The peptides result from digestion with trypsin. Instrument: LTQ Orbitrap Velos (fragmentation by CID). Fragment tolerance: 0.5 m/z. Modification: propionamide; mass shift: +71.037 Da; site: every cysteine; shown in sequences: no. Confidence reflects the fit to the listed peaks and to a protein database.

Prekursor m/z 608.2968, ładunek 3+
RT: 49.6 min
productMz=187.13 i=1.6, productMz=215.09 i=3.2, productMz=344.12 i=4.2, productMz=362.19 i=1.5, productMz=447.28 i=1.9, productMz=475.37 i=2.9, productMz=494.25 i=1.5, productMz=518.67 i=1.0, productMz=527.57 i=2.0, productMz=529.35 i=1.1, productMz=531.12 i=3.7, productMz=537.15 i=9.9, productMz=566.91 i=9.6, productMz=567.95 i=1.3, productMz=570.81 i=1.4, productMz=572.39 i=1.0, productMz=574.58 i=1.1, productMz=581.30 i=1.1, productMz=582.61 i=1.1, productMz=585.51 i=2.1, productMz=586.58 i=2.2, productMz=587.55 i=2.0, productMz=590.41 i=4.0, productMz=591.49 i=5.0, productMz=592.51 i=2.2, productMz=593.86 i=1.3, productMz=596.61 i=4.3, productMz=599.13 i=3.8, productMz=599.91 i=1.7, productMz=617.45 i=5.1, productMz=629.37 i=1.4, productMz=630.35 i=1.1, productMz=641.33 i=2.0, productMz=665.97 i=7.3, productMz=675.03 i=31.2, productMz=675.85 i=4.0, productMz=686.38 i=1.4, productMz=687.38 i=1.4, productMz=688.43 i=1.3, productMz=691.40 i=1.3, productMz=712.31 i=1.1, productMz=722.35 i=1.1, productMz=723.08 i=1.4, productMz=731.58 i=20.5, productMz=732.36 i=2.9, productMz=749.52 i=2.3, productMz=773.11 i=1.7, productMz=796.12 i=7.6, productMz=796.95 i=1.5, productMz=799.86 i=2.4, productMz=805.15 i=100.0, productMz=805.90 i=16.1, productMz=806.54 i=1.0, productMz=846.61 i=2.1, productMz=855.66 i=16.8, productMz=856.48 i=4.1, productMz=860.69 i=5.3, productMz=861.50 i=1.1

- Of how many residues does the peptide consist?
  16 amino acid residues.

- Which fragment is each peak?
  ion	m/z
y5	641.33
y10^2+	566.91
y11^2+ +T	617.45
y12^2+ +D	675.03
y13^2+ +L	731.58
y14^2+ +F	805.15
y14^3+	537.15
y15^2+ +T	855.66
b2 +IT	215.09
b4 +FL	475.37
b5 +D	590.41

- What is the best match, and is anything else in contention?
  ITFLDTPGHEAFTAM[Oxidation]R, 99%

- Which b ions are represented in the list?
  b2, b4 and b5.